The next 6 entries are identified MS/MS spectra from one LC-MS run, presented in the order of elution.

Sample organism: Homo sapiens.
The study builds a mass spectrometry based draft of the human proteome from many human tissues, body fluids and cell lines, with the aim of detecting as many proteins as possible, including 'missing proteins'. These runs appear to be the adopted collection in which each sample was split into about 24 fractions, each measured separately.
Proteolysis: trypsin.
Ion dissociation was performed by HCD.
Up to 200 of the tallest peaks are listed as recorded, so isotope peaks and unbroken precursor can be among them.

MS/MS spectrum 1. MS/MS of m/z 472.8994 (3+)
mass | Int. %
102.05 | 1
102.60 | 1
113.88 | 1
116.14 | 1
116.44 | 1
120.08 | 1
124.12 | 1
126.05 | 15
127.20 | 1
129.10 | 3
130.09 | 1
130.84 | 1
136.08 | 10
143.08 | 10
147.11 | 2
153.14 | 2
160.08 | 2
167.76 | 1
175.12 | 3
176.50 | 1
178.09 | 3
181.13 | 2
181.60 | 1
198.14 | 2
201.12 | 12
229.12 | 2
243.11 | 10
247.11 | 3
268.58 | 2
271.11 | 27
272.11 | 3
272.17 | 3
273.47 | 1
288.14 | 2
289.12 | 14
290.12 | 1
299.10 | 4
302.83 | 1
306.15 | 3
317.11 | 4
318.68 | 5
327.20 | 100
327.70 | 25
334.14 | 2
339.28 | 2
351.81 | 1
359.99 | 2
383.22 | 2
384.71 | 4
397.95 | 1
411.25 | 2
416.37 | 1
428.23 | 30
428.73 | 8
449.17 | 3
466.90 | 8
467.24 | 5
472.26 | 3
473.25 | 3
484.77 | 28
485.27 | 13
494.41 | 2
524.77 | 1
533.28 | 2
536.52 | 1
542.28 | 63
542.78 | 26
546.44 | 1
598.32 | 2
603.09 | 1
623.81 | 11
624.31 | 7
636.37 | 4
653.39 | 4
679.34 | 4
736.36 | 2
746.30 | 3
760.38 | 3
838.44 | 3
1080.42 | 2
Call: (+42.01)-QYDISDPQRPR
Chance of being right: 99%
Ions assigned:
imm(Y)	136.08
a1	143.08
y1	175.12
internal IS	201.12
internal DI	229.12
y2	272.17
a2	306.15
b2-17	317.11
y5-17(2+)	318.68
y5(2+)	327.20
y5(2+) iso1	327.70
b2	334.14
y6(2+)	384.71
y3-17	411.25
y7(2+)	428.23
y7(2+) iso1	428.73
b3	449.17
prec-18(3+)	466.90
y8(2+)	484.77
y8(2+) iso1	485.27
y9-18(2+)	533.28
y9(2+)	542.28
y9(2+) iso1	542.78
y10(2+)	623.81
b6-18	746.30

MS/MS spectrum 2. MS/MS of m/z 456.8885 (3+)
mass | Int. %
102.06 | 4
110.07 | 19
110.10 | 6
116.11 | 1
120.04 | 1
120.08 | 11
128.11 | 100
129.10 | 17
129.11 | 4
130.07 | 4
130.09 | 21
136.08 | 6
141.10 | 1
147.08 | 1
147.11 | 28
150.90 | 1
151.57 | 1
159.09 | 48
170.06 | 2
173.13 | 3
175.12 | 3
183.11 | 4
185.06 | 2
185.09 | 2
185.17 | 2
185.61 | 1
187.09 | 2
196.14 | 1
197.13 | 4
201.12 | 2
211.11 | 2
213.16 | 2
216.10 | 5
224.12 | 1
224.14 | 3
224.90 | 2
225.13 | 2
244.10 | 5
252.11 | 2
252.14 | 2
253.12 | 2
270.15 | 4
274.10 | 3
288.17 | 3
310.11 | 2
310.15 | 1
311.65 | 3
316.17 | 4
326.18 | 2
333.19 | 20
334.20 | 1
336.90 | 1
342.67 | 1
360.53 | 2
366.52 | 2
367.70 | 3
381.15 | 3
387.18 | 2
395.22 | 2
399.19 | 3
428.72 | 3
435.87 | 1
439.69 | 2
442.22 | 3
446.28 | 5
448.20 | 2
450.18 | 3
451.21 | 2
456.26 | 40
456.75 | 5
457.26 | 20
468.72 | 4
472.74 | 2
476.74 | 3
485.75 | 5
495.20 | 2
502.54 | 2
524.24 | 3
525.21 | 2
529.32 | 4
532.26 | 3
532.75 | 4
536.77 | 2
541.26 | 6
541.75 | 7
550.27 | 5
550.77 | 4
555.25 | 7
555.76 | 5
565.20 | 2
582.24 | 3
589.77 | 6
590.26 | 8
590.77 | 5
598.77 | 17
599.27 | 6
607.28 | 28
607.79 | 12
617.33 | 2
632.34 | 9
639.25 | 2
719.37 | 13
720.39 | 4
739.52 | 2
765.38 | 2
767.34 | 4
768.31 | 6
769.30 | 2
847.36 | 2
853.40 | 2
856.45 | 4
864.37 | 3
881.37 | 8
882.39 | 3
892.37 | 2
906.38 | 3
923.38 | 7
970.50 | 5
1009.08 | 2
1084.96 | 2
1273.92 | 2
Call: (+42.01)-LNENHSGELWK
Chance of being right: 99%
Ions assigned:
imm(E)	102.06
imm(H)	110.07
a1	128.11
y1-18	129.10
a1 iso1	129.11
y1-17	130.09
y1	147.11
imm(W)	159.09
internal NE-28	216.10
internal NE	244.10
internal NH	252.11
b2-18	252.14
b2-17	253.12
b2	270.15
internal SGE	274.10
y2-17	316.17
y2	333.19
internal ENH	381.15
b3	399.19
y7(2+)	428.72
y3	446.28
prec-17(3+)	451.21
y8-18(2+)	476.74
y8(2+)	485.75
y9-18(2+)	541.26
y9-17(2+)	541.75
y9(2+)	550.27
y9(2+) iso1	550.77
y10-17(2+)	598.77
y10-17(2+) iso1	599.27
y10(2+)	607.28
y10(2+) iso1	607.79
y5	632.34
y6	719.37
y7	856.45
b8	923.38

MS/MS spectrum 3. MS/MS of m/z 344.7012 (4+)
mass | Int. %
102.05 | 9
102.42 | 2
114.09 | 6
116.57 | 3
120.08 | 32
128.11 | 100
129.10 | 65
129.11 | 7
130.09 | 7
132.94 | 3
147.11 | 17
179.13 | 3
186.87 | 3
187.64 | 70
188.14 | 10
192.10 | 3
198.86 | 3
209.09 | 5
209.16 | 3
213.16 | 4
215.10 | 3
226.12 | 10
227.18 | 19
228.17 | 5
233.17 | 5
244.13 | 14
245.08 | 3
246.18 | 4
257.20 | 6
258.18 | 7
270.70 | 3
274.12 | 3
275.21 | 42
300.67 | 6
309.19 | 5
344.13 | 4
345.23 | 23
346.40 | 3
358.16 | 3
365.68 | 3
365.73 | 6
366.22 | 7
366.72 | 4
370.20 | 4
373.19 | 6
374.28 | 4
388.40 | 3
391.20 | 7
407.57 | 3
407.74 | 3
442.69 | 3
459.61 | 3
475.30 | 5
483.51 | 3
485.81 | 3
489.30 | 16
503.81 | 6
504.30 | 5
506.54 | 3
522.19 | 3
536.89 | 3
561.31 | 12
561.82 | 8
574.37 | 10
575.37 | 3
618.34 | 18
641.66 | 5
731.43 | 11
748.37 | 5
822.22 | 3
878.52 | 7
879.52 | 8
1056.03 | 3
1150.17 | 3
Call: (+42.01)-LVDKFLEDVKK
Chance of being right: 99%
Ions assigned:
imm(E)	102.05
imm(F)	120.08
a1	128.11
y1-18	129.10
a1 iso1	129.11
y1-17	130.09
y1	147.11
y3-17(2+)	179.13
y3(2+)	187.64
y3(2+) iso1	188.14
internal VD	215.10
a2	227.18
internal VK	228.17
internal DK	244.13
internal ED	245.08
y2-18	257.20
y2-17	258.18
y2	275.21
y5-18(2+)	300.67
internal LED	358.16
y6(2+)	366.22
y6(2+) iso1	366.72
b3	370.20
y3	374.28
y10(3+)	407.57
y4	489.30
y8(2+)	503.81
y9(2+)	561.31
y5	618.34
y6	731.43

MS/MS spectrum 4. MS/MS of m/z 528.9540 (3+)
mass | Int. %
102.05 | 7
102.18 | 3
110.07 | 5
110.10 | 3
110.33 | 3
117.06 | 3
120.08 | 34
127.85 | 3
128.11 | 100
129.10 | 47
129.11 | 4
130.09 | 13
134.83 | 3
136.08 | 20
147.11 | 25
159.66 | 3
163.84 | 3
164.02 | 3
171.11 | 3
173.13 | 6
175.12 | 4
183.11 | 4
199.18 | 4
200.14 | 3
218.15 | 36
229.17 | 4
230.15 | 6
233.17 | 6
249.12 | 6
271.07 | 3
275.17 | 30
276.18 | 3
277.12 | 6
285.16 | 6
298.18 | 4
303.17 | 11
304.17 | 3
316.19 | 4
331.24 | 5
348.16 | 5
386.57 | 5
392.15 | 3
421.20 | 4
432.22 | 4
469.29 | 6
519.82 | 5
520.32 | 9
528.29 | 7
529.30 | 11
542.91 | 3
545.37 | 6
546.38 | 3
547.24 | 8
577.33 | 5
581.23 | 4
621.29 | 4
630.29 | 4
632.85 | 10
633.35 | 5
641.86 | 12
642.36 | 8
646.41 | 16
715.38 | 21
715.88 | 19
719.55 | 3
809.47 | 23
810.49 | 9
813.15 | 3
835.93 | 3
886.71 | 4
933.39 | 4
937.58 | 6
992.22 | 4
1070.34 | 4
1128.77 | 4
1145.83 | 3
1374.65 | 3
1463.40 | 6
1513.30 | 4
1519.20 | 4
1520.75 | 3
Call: (+42.01)-LFEDTKYTTLIAK
Chance of being right: 99%
Ions assigned:
imm(E)	102.05
imm(F)	120.08
a1	128.11
y1-18	129.10
a1 iso1	129.11
y1-17	130.09
imm(Y)	136.08
y1	147.11
y2-18	200.14
y2	218.15
internal TK	230.15
internal FE-28	249.12
a2	275.17
a2 iso1	276.18
internal FE	277.12
b2-18	285.16
internal TTL-18	298.18
b2	303.17
b2 iso1	304.17
internal TTL	316.19
y3	331.24
internal FED	392.15
b3	432.22
y8(2+)	469.29
y9(2+)	519.82
y5	545.37
y5 iso1	546.38
b4	547.24
y10(2+)	577.33
b5-18	630.29
y11-18(2+)	632.85
y11-18(2+) iso1	633.35
y11(2+)	641.86
y11(2+) iso1	642.36
y6	646.41
y12(2+)	715.38
y12(2+) iso1	715.88
y7	809.47
y8	937.58

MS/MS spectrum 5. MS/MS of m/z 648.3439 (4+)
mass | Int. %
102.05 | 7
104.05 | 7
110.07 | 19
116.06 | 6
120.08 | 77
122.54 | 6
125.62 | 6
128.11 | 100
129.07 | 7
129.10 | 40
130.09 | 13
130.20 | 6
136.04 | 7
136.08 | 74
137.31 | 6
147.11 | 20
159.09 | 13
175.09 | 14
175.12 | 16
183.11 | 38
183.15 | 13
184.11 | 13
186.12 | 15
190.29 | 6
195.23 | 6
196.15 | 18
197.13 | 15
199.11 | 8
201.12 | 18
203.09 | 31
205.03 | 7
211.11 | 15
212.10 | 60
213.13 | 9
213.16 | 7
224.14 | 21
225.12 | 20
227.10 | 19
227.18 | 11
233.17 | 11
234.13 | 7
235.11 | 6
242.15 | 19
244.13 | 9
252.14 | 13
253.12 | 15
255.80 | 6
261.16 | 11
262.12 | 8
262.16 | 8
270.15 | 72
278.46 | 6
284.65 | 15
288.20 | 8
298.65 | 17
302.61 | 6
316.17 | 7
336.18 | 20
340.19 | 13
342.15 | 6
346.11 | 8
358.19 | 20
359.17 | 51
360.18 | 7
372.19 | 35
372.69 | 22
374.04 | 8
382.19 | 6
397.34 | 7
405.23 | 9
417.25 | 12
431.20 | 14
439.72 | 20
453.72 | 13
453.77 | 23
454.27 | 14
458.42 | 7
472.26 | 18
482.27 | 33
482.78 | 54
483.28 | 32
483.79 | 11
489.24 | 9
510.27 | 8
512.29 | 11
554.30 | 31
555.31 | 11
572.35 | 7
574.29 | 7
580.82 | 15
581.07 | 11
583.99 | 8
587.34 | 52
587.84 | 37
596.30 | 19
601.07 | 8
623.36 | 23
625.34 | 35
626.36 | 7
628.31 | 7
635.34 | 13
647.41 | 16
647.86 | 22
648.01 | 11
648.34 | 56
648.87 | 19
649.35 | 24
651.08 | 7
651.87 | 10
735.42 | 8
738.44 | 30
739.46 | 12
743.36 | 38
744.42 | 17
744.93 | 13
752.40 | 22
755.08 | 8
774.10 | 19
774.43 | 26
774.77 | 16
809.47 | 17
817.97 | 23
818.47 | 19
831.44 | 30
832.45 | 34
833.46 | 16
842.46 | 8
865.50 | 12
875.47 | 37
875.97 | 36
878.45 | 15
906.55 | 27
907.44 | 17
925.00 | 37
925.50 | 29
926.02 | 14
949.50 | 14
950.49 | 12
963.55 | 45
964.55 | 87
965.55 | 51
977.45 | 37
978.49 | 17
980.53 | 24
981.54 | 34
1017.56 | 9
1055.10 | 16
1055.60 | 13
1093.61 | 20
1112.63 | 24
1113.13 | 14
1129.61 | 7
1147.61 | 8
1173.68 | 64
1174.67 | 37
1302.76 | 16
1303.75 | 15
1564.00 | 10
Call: (+43.01)-LNPNFLVDFGKEPLGPALAHELR
Chance of being right: 90%
Ions assigned:
imm(E)	102.05
imm(H)	110.07
imm(F)	120.08
a1	129.10
y1	175.12
y2	288.20
internal EPL	340.19
internal PNF	359.17
internal PNF iso1	360.18
y7(2+)	405.23
y3	417.25
y8(2+)	453.77
y8(2+) iso1	454.27
internal PNFL	472.26
y9(2+)	482.27
y4	554.30
y16(3+)	583.99
y11(2+)	587.34
y11(2+) iso1	587.84
y5	625.34
y12(2+)	651.87
y14-18(2+)	735.42
y6	738.44
y14(2+)	744.42
y7	809.47
y15(2+)	817.97
y15(2+) iso1	818.47
y16(2+)	875.47
y16(2+) iso1	875.97
y17(2+)	925.00
y17(2+) iso1	925.50
y9	963.55
y18(2+)	981.54
y19(2+)	1055.10
y19(2+) iso1	1055.60
y11	1173.68

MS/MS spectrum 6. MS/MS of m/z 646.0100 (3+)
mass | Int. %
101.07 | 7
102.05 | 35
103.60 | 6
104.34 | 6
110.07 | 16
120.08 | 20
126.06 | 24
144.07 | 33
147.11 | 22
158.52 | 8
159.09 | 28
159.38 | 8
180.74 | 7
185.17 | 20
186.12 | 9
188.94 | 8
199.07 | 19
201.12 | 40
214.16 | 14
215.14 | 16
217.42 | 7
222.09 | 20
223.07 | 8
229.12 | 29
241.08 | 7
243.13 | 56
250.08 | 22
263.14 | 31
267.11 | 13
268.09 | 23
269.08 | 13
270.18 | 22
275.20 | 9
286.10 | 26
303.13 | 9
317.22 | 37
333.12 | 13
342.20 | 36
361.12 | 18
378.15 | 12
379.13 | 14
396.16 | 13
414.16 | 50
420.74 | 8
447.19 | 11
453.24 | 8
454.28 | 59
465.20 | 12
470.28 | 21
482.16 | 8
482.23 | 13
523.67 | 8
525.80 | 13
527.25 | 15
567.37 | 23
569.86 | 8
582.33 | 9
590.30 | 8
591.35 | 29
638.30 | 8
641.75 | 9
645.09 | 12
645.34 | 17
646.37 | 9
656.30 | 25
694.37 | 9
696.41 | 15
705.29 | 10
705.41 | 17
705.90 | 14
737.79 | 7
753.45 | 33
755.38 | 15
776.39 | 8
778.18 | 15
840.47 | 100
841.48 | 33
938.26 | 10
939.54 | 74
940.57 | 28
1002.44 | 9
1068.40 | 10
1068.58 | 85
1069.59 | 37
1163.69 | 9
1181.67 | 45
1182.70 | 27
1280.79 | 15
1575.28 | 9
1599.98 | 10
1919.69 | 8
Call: (+42.01)-ENQLEVLEVSWLHGLK
Chance of being right: 99%
Ions assigned:
imm(Q)	101.07
imm(E)	102.05
imm(H)	110.07
a1	144.07
y1	147.11
imm(W)	159.09
internal EV-28	201.12
internal LE-28	215.14
internal EV	229.12
internal LE	243.13
b2-18	268.09
b2-17	269.08
b2	286.10
y3	317.22
internal LEV	342.20
b3-18	396.16
b3	414.16
y7(2+)	420.74
y4	454.28
y8(2+)	470.28
y9-18(2+)	525.80
b4	527.25
y5	567.37
y10-18(2+)	582.33
y10(2+)	591.35
b5	656.30
y12(2+)	705.41
y6	753.45
y7	840.47
y7 iso1	841.48
y8	939.54
y9	1068.58
y9 iso1	1069.59
y10	1181.67